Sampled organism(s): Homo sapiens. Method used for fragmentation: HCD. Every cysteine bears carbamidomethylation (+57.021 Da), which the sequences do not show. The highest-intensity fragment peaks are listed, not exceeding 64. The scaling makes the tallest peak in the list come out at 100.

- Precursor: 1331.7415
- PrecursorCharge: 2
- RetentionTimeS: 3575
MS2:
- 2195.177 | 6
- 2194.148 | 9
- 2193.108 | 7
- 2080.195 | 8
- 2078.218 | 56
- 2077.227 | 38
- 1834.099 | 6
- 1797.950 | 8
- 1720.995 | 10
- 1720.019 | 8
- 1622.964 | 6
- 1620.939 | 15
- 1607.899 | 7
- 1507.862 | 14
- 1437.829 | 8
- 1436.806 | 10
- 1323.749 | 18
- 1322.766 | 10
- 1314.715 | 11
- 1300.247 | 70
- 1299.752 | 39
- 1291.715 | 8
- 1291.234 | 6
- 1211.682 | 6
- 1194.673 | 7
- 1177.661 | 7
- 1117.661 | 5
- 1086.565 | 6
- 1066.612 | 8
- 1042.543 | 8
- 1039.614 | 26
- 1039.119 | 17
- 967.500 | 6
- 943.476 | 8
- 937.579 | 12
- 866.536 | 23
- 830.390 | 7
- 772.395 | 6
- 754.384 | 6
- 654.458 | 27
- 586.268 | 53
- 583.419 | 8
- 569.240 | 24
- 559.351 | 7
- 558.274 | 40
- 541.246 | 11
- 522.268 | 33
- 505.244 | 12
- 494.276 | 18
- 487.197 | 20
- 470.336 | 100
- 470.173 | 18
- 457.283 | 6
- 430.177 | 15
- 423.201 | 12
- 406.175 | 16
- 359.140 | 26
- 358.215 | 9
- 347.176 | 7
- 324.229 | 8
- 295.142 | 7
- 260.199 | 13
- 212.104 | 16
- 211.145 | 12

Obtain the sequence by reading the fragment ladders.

The neutral mass calculated from the precursor m/z 1331.7415 and charge 2+ is 2661.468 Da.

y-ion series, C-terminus onward, starting at 19.018 (water plus a proton):
y2 260.199: +241.181 = tentatively K + L/I, order unknown
y4 470.336: +210.137 = tentatively L/I + P, order unknown
y5 583.419: +113.083 = L/I
y6 654.458: +71.039 = A
y8 866.536: +212.078 = tentatively D + P, order unknown
y9 937.579: +71.043 = A
y10 1066.612: +129.033 = E
y11 1194.673: +128.061 = Q
y12 1322.766: +128.093 = K
y13 1436.806: +114.040 = N
y14 1507.862: +71.056 = A
y15 1620.939: +113.077 = L/I
y16 1720.019: +99.080 = V
y 2077.227: +357.208 = a gap, left open
Final y -> MH+: 585.25 = a gap, left open

Stepping through the b ions from the N-terminus, beginning from a proton (1.007):
b2 212.104: +211.097 = tentatively N + P, order unknown
b3 359.140: +147.036 = M(+15.99)
b4 430.177: +71.037 = A
b5 487.197: +57.020 = G
b6 586.268: +99.071 = V
b8 830.390: +244.122 = tentatively F + P, or L/I + M, order unknown
b9 943.476: +113.086 = L/I
b10 1042.543: +99.067 = V

The steps fix [gap 211.097]M[Oxidation]AGV[gap 244.122]LVLANKQEA[gap 212.078]AL[gap 210.137][gap 241.181], where a mass stands for residues that they leave open. Read L as L or I.

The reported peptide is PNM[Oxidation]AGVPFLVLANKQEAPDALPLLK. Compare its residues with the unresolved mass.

- PN: calculated 211.096, observed 211.097
- PF: calculated 244.121, observed 244.122
- PD: calculated 212.080, observed 212.078
- PL: calculated 210.137, observed 210.137
- LK: calculated 241.179, observed 241.181
The whole peptide comes to 2661.456 Da, against 2661.468 measured.

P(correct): 98%
What each peak is:
470.336: y4
2078.218: y19 isotope
586.268: b6
558.274: a6
2077.227: y19
522.268: b6-CH4SO
654.458: y6
359.140: b3
1039.614: y19++ isotope
569.240: b6-NH3
866.536: y8
487.197: b5
470.173: b5-NH3
1039.119: y19++
212.104: b2
430.177: b4
1620.939: y15
1507.862: y14
260.199: y2
211.145: int LP
937.579: y9
423.201: b5-CH4SO
1436.806: y13
1322.766: y12
358.215: int PFL
1720.019: y16
324.229: int LPL
1042.543: b10
943.476: b9
583.419: y5
1066.612: y10
2193.108: b21
1194.673: y11
295.142: b3-CH4SO
1177.661: y11-NH3
830.390: b8
457.283: int VPFL